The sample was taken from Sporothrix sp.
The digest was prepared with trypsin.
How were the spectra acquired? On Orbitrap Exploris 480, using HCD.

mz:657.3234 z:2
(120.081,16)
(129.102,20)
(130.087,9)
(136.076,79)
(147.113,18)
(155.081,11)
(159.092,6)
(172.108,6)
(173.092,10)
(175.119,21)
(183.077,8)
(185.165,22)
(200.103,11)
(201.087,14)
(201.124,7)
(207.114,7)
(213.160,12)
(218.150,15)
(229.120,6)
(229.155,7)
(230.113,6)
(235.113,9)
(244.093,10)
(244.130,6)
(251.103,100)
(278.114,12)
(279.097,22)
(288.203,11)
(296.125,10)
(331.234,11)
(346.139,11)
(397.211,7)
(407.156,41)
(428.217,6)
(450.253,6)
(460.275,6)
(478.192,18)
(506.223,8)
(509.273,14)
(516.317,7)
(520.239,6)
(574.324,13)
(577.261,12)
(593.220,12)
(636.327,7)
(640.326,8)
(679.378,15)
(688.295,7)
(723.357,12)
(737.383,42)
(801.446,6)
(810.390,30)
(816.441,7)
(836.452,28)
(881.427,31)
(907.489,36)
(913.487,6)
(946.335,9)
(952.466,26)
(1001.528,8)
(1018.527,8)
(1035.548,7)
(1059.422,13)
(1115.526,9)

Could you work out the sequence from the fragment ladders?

The 2+ precursor ion, m/z 657.3234, has neutral mass 1312.632 Da.

y series, C-terminal residue first, counted from water plus a proton (19.018):
y1 147.113: +128.095 = K
y2 218.150: +71.037 = A
y3 331.234: +113.084 = L/I
y4 460.275: +129.041 = E
y5 574.324: +114.049 = N
y6 737.383: +163.059 = Y
y7 836.452: +99.069 = V
y8 907.489: +71.037 = A
y9 1035.548: +128.059 = Q
Difference between MH+ and the last y ion: 278.09 = a gap that could be D + Y, or F + M, or M + M(+15.99)

Take a proton (1.007) as the start and read the b series from the N-terminus:
b2 279.097: +278.090 = a gap that could be D + Y, or F + M, or M + M(+15.99)
b3 407.156: +128.059 = Q
b4 478.192: +71.036 = A
b5 577.261: +99.069 = V

What the steps support is (278.090 Da)QAVYNELAK; they leave the rest open. L = Leu or Ile.

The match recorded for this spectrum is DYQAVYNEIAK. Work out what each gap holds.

The gap of 278.090 is DY, calculated 278.090.
The peptide's calculated mass is 1312.630 Da.

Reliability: high, 99%
Peak identities: 129.102: y1-H2O; 130.087: y1-NH3; 136.076: imm. Y; 147.113: y1; 172.108: int(QA-CO); 200.103: int(QA); 201.124: y2-NH3; 218.150: y2; 244.093: int(NE); 251.103: a2; 278.114: int(YN); 279.097: b2; 331.234: y3; 407.156: b3; 428.217: int(NEIA); 460.275: y4; 478.192: b4; 509.273: y9-H2O++; 520.239: int(YNEI); 574.324: y5; 577.261: b5; 737.383: y6; 836.452: y7; 907.489: y8; 1018.527: y9-NH3; 1035.548: y9
Likely co-fragmented peptide: EAYAASSWAFGR [z=2] - 175.119: y1; 201.087: b2; 506.223: b5; 636.327: y5; 723.357: y6; 810.390: y7; 881.427: y8; 952.466: y9; 1115.526: y10